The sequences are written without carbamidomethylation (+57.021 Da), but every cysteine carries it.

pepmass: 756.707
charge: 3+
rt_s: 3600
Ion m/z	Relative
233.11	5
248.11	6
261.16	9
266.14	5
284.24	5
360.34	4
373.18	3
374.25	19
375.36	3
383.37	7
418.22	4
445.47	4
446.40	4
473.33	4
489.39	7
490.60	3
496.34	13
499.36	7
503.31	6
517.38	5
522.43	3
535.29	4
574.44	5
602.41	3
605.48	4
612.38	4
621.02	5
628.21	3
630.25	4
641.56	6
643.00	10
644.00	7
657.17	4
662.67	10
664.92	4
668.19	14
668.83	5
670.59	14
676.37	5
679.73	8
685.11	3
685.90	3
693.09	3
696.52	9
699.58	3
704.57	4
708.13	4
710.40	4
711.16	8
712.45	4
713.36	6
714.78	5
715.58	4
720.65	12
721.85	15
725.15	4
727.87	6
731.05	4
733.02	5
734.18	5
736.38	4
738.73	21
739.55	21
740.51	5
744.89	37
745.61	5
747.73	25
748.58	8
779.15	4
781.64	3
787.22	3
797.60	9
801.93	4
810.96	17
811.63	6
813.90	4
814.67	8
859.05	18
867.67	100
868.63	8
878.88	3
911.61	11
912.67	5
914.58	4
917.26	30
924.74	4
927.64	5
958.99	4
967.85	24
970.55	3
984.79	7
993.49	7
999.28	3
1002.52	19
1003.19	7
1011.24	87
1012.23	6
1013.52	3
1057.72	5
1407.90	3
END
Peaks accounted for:
696.52: y6
797.60: y7 +T
911.61: y8 +N
810.96: y14^2+
867.67: y15^2+ +I
917.26: y16^2+ +V
967.85: y17^2+ +T
1011.24: y18^2+ +S
248.11: b2 +SC
535.29: b5 +STV
679.73: b12^2+
1057.72: b19^2+
418.22: b4-H2O
670.59: y12^2+ or b12-H2O^2+
744.89: y13-H2O^2+ or y13-NH3^2+
1002.52: y18-H2O^2+ or y18-NH3^2+
912.67: y8 isotope
Interpretation: SCSTVIDR[Label:13C(6)15N(4)]PMTVNTVNNDVK[Label:13C(6)15N(2)], probability 99%
Modifications: a heavy SILAC label on R8 and a heavy SILAC label on K20; Elemental formula: C79[13C]12H156N22[15N]6O34S2; Calculated monoisotopic mass: 2267.1005 Da; Backbone bonds with an ion: 9 of 19; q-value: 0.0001; Protein match: Putative formate dehydrogenase SAV2309 (SAV2309, Q931G2); Residues: 62-81; Protein's organism: Staphylococcus aureus; Precursor neutral mass: 2267.099 Da; Order not shown by the fragments: S1-C2, D7-V12, V15-V19

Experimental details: In terms of species, the sample is from Staphylococcus aureus subsp. aureus str. Newman. Enzymatic digestion was performed using trypsin. Fragmentation used: CID. MS2 resolution: low (0.5 m/z tolerance).